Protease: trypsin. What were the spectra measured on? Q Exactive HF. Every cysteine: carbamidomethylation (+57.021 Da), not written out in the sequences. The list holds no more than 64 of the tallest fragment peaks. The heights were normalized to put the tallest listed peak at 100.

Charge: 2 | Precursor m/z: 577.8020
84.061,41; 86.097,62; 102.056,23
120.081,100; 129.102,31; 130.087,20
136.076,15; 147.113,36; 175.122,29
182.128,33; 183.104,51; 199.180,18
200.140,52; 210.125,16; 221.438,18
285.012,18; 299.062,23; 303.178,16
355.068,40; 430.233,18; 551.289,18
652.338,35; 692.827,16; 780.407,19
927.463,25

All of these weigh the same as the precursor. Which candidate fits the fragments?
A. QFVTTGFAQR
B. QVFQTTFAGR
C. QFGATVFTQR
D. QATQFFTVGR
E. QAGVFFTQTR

Choice B, QVFQTTFAGR.

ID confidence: very high, 99%
Fragment annotation:
Imm-F: 120.081
y1: 175.122
a2: 200.140
b2-18: 210.125
y3: 303.178
y5: 551.289
y6: 652.338
y7: 780.407
y8: 927.463